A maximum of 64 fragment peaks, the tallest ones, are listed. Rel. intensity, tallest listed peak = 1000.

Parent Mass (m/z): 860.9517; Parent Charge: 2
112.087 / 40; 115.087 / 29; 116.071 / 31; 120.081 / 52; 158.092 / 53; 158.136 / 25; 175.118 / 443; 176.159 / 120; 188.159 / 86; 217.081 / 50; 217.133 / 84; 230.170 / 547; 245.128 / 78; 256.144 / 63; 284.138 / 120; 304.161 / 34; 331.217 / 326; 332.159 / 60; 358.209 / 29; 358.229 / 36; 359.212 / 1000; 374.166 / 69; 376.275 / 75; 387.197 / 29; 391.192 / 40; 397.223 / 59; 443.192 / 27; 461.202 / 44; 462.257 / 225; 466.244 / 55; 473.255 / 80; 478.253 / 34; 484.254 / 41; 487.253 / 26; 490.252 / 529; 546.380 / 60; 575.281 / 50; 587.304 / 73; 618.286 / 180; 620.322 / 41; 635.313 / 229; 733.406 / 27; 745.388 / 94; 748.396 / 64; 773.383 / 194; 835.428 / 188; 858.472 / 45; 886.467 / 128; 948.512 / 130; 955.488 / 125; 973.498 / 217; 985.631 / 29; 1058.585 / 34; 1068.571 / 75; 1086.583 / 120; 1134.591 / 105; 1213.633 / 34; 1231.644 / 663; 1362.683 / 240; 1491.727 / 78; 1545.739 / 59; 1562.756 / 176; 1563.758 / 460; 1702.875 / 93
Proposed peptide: [+229.1629]-EMPWLSLPFSER
Posterior probability: 0.99
Modified residues: a TMT 6/10/11-plex tag on the N-terminus | Share of listed intensity explained: 81% | Source protein: Nucleoredoxin (NEMVEDRAFT_v1g184789, A7S2B8) | Organism: Nematostella vectensis | Precursor neutral mass: 1719.889 Da | Stretches of unproven order: P8-F9
Peak identities: Imm-R-17 at 112.087, Imm-F at 120.081, y1-17 at 158.092, y1 at 175.118, SE internal at 217.081, PF-28 internal at 217.133, tag ion at 230.170, PF internal at 245.128, PW-28 internal at 256.144, PW internal at 284.138, y2 at 304.161, a1 at 331.217, PFS internal at 332.159, LPF internal at 358.209, b1 at 359.212, y3-17 at 374.166, y3 at 391.192, PWL internal at 397.223, PFSE internal at 461.202, a2 at 462.257, y8-17^2 at 466.244, PWLS internal at 484.254, b2 at 490.252, b3 at 587.304, y5-17 at 618.286, y5 at 635.313, a4 at 745.388, y6 at 748.396, b4 at 773.383, y7 at 835.428, a5 at 858.472, b5 at 886.467, y8 at 948.512, b6-18 at 955.488, b6 at 973.498, a7 at 1058.585, b7-18 at 1068.571, b7 at 1086.583, y9 at 1134.591, y10-18 at 1213.633, y10 at 1231.644, y11 at 1362.683

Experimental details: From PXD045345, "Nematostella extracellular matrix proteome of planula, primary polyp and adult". Source species: Nematostella vectensis. Experimental condition: material: decellularized mesoglea (extracellular matrix). The peptides result from digestion with trypsin. Instrument used: Q Exactive.